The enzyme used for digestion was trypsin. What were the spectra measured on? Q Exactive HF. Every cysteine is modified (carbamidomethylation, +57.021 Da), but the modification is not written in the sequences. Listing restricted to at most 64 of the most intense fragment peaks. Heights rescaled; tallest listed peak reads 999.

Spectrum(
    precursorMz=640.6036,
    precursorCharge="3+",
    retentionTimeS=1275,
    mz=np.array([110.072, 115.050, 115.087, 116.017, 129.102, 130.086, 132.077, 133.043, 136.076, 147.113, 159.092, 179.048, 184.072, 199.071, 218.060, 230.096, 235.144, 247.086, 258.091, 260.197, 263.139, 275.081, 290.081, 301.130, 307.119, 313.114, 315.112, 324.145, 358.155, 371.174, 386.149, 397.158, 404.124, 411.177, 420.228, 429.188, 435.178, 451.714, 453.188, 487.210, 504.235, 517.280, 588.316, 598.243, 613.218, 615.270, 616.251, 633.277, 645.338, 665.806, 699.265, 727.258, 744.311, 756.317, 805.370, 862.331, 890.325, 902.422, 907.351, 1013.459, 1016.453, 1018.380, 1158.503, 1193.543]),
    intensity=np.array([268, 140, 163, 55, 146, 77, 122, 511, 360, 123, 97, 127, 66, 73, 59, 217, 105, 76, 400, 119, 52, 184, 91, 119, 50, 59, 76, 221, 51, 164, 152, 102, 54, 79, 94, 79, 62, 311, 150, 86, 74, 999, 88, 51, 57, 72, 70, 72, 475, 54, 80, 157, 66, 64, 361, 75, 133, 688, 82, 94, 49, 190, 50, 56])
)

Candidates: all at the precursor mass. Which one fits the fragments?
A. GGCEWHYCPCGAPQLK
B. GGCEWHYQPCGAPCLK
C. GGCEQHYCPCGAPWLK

Candidate B, GGCEWHYQPCGAPCLK.

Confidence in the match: 0.99
Marked peaks:
110.072	imm. H
115.050	b2
129.102	y1-H2O
130.086	y1-NH3
133.043	imm. C(cam)
136.076	imm. Y
147.113	y1
159.092	imm. W
218.060	int. GC
230.096	int. PC-CO
247.086	a3
258.091	int. PC
260.197	y2
275.081	b3
290.081	int. CE
301.130	int. HY
315.112	int. PCG
324.145	int. WH
371.174	int. PCL
386.149	int. QPC
404.124	b4
420.228	y3
429.188	int. HYQ
435.178	int. EWH-H2O
451.714	y8 2+
453.188	int. EWH
487.210	int. WHY
517.280	y4
588.316	y5
613.218	int. CEWH
615.270	int. WHYQ
616.251	int. EWHY
645.338	y6
665.806	y11 2+
699.265	a6
727.258	b6
805.370	y7
862.331	a7
890.325	b7
902.422	y8
1013.459	y9-NH3
1018.380	b8
1193.543	y10